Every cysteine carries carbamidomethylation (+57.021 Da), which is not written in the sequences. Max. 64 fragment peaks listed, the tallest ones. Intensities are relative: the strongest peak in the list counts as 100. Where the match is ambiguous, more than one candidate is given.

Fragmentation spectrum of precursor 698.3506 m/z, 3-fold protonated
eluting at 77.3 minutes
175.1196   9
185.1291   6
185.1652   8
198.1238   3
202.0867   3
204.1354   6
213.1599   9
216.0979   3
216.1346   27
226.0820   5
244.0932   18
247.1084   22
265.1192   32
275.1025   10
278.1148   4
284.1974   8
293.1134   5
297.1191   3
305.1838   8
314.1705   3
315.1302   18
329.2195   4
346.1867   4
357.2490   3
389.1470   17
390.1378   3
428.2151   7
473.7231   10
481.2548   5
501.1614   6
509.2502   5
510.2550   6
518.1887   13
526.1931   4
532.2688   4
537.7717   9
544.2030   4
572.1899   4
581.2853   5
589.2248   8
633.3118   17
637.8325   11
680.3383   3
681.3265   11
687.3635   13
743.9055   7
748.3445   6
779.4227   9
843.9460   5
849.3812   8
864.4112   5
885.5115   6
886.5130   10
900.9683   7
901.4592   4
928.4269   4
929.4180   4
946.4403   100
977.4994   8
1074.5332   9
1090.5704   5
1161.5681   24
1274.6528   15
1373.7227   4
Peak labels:
y1 +R: 175.12
y3 +GN: 346.19
y4 +W: 532.27
y5 +T: 633.31
y6 +D: 748.34
y7 +T: 849.38
y8 +P: 946.44
y8(2+): 473.72
y9 +K: 1074.53
y9(2+): 537.77
y10 +S: 1161.57
y10(2+): 581.29
y11 +L: 1274.65
y11(2+): 637.83
y12 +V: 1373.72
y12(2+): 687.36
y13(2+) +L: 743.91
y14(2+) +A: 779.42
y15(2+) +E: 843.95
y16(2+) +N: 900.97
b2 +EY: 293.11
y8-H2O: 928.43
y8-NH3: 929.42
b2-H2O: 275.10
b3-H2O: 389.15
b4-H2O: 518.19
b5-H2O: 589.22
a2: 265.12
int AL: 185.13
int LV-CO: 185.17
int SK-H2O: 198.12
int LV: 213.16
int NE-CO: 216.10
int SK: 216.13
int NE-H2O: 226.08
int NE: 244.09
int YN: 278.11
int ALV: 284.20
int NEA-H2O: 297.12
int EAL: 314.17
int NEA: 315.13
int LSK: 329.22
int NEAL: 428.22
Candidate: EYNEALVLSKPTDTWGNR, probability 99%
Elemental formula: C92H141N25O31
Monoisotopic mass: 2092.0225 Da
Precursor mass error: +3.6 ppm
Share of listed intensity explained: 79%
Bonds covered: 15 of 17
Protein: 30K protein 4 (101747018, H9B437)
Residues: 215-232
Protein's organism: Bombyx mori
Precursor neutral mass: 2092.030 Da
Order taken from the database: E1-Y2, G16-N17

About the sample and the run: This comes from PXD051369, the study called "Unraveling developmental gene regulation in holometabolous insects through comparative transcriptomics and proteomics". Taxon: Bombyx mori. Digested with trypsin. Peptides were fragmented with HCD and the spectra were recorded on Orbitrap Exploris 480.